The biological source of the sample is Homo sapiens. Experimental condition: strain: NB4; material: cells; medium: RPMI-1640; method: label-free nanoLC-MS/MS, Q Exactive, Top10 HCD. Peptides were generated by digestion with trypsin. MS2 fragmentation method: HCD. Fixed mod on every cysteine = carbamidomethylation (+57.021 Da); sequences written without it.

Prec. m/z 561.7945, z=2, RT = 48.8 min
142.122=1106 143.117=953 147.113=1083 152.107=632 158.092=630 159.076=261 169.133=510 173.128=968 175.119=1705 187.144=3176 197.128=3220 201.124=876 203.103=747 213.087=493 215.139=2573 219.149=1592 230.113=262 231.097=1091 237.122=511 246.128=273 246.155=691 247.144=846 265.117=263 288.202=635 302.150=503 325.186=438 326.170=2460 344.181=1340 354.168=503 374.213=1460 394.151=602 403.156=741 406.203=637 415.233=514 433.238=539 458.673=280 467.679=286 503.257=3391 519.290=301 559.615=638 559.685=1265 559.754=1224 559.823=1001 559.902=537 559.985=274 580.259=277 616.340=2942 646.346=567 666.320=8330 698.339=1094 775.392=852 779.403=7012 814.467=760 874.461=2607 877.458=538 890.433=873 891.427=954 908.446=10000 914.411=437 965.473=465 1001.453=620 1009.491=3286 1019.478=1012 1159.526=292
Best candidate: LTQ[Deamidated]LYEQAR [very strong, 99%]
Mods: deamidation on Q3 | Chemical formula: C49H79N13O17 | Calculated mass: 1121.5717 Da | Explained intensity: 61% | Protein match: Fermitin family homolog 3 (FERMT3, Q86UX7) | Position in protein: 268-276 | Species: Homo sapiens | Neutral mass: 1121.574 Da | Order taken from the database: none
What each peak is: y1 +R (175.119), y2 +A (246.155), y3 +Q (374.213), y4 +E (503.257), y5 +Y (666.320), y6 +L (779.403), y7 +Q[Deamidated] (908.446), y8 +T (1009.491), b2 +LT (215.139), b3 +Q[Deamidated] (344.181), y1-NH3 (158.092), y7-H2O (890.433), y7-NH3 (891.427), b2-H2O (197.128), b3-H2O (326.170), a2 (187.144), internal TQ[Deamidated]-CO (203.103), internal TQ[Deamidated]-H2O (213.087), internal TQ[Deamidated] (231.097)